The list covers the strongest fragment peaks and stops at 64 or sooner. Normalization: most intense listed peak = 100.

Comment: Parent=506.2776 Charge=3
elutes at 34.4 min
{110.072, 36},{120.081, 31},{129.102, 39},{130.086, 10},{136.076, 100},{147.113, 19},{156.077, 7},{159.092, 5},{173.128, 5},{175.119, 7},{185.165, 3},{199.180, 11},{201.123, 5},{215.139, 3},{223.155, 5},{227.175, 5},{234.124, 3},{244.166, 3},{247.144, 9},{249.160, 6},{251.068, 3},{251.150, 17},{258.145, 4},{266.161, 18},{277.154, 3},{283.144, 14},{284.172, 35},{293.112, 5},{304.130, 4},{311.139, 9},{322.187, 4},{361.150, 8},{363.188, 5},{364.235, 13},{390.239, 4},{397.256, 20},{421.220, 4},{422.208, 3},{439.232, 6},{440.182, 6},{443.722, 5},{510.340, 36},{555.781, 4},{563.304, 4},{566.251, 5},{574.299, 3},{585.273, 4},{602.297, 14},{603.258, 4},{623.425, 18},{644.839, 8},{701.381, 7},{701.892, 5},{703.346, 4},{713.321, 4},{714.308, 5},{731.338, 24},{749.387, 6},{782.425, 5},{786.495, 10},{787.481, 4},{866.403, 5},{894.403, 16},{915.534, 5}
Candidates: {"KYFYEYILLHK": 0.99}
Chemical formula: C77H109N15O17
Monoisotopic mass: 1515.8126 Da
Matched intensity: 79%
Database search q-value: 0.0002
Peak annotations: immonium H 110.072 | immonium F 120.081 | y(1)-H2O 129.102 | y(1)-NH3 130.086 | immonium Y 136.076 | y(1) 147.113 | internal IL-CO 199.180 | internal LH-CO 223.155 | internal IL 227.175 | internal YI-CO 249.160 | internal LH 251.150 | y(2)-H2O 266.161 | internal YI 277.154 | internal YF-CO 283.144 | y(2) 284.172 | internal YE 293.112 | internal YF 311.139 | internal LLH 364.235 | internal YIL 390.239 | y(3) 397.256 | b(3)-H2O 421.220 | b(3)-NH3 422.208 | b(3) 439.232 | internal FYE 440.182 | y(4) 510.340 | a(4) 574.299 | b(4)-NH3 585.273 | b(4) 602.297 | y(5) 623.425 | a(5) 703.346 | b(5)-NH3 714.308 | b(5) 731.338 | a(6) 866.403 | b(6) 894.403 | y(7) 915.534

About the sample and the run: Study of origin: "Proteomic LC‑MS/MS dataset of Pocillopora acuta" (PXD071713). Species: Pocillopora acuta. The sample: material: whole larvae (pool of 10); time: stage 4 settler. Cleavage enzyme: trypsin. The fragmentation method was HCD, and the measurements were made on Q Exactive HF.